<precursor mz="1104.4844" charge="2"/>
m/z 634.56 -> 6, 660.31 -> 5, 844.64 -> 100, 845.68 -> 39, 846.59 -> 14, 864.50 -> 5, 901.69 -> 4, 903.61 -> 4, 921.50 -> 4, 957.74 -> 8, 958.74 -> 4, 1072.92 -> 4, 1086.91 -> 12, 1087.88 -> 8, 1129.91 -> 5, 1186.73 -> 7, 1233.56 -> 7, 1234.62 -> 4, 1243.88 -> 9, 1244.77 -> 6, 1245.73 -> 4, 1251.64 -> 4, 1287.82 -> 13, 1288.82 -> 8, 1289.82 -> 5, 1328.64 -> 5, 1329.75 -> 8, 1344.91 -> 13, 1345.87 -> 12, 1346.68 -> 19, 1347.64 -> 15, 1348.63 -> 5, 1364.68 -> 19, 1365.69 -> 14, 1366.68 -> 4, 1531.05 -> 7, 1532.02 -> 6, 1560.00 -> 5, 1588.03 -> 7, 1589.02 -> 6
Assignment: E[+57.0215]C[+57.0215]DTDGWTNDIPIC[+57.0215]EVVK (very low, 10%); or EC[+57.0215]DTD[+57.0215]GWTNDIPIC[+57.0215]EVVK (very low, 10%); or EC[+57.0215]D[+57.0215]TDGWTNDIPIC[+57.0215]EVVK (very low, 10%); or EC[+57.0215]DTDGWTND[+57.0215]IPIC[+57.0215]EVVK (very low, 10%); or something else (low, 60%)
These differ only in where the modification sits.
Observed mass: 2206.954 Da
Assignments for the leading candidate: 844.64 (y7) | 845.68 (y7 M+1) | 1346.68 (b11-H2O) | 1364.68 (b11) | 1365.69 (b11 M+1) | 1287.82 (y11) | 957.74 (y8) | 1288.82 (y11 M+1) | 1233.56 (b10-H2O) | 1186.73 (y10) | 1531.05 (y13) | 1532.02 (y13 M+1) | 634.56 (y5) | 660.31 (b5-H2O) | 921.50 (b7) | 958.74 (y8 M+1) | 1251.64 (b10)

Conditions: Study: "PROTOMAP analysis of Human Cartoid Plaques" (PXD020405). This one is from Homo sapiens. Sample details: material: carotid atherosclerotic plaque tissue; clinical group: carotid atherosclerosis; method: SDS-PAGE in-gel tryptic digest, label-free LC-MS/MS; fraction: gel band 3. Protease: trypsin. The method of fragmentation was CID. Fragment tolerance: 0.5 m/z.